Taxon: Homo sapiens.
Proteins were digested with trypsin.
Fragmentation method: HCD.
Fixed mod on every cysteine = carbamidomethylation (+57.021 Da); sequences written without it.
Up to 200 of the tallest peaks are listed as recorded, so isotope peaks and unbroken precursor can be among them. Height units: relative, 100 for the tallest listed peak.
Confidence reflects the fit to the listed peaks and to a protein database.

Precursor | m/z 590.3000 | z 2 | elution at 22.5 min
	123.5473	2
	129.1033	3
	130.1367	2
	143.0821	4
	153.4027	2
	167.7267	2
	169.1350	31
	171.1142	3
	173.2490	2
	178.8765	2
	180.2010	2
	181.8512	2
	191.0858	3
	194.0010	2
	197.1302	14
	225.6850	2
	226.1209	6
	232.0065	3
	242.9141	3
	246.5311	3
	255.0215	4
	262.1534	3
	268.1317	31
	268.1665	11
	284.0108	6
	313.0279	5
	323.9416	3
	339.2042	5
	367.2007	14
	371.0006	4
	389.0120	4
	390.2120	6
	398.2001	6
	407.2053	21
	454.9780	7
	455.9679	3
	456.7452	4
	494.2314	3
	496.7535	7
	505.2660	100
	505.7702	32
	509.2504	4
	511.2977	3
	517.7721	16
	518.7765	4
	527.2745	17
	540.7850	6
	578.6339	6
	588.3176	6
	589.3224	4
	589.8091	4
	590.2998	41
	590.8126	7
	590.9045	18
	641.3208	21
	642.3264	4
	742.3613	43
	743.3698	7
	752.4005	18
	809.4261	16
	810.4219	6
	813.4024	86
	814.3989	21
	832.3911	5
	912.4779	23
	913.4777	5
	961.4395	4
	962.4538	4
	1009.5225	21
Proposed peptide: [+42.0106]-GAPVATNHQSR (99%)
Mods: acetylation on the N-terminus | Mass error: +5.3 ppm | Share of listed intensity explained: 74% | Taxon: Homo sapiens | Neutral mass: 1178.585 Da | Stretches of unproven order: S10-R11
Annotated peaks: 143.0821 [a2]; 169.1350 [int(PV-CO)]; 171.1142 [int(VA)]; 197.1302 [int(PV)]; 262.1534 [y2]; 268.1317 [b3]; 268.1665 [int(APV)]; 339.2042 [a4]; 367.2007 [b4]; 390.2120 [y3]; 398.2001 [y7-H2O 2+]; 407.2053 [y7 2+]; 496.7535 [y9-NH3 2+]; 505.2660 [y9 2+]; 505.7702 [y9 2+ 13C]; 527.2745 [y4]; 540.7850 [y10 2+]; 590.2998 [precursor 2+]; 641.3208 [y5]; 642.3264 [y5 13C]; 742.3613 [y6]; 743.3698 [y6 13C]; 813.4024 [y7]; 814.3989 [y7 13C]; 912.4779 [y8]; 913.4777 [y8 13C]; 1009.5225 [y9]